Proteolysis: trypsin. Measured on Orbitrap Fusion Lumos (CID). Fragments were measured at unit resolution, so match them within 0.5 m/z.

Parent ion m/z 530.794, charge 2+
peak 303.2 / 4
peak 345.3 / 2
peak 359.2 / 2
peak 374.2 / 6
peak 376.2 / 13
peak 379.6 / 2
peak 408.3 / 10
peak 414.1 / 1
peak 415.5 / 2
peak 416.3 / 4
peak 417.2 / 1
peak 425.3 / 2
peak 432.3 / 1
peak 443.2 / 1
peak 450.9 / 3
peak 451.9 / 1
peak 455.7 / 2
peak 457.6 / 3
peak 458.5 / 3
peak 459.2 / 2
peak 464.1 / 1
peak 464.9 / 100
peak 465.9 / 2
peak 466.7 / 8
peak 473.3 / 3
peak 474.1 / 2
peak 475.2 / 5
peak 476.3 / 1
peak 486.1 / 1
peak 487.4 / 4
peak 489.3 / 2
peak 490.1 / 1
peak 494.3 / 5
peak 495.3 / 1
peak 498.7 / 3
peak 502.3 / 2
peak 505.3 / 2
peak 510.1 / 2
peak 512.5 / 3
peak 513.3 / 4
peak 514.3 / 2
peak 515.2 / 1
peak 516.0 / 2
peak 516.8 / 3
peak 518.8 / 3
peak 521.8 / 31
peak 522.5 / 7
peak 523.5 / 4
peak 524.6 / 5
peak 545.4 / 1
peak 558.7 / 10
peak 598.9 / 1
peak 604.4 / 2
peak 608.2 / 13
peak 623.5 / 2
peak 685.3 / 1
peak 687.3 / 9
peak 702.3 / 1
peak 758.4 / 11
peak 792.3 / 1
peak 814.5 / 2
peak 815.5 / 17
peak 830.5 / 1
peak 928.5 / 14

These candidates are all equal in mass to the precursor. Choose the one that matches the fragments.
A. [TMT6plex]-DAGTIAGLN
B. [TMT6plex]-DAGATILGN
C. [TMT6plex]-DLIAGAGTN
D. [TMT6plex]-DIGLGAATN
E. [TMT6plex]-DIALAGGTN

A = [TMT6plex]-DAGTIAGLN. Matches (b and y ions) = 10 for A, 6 for B, 4 for C, 6 for D and 3 for E.

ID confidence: 0.99
Fragment ions:
303.2	y3+
345.3	b1+
374.2	y4+
416.3	b2+
417.2	b2+ M+1
473.3	b3+
487.4	y5+
521.8	precursor-H2O++
687.3	b5+
758.4	b6+
815.5	b7+
928.5	b8+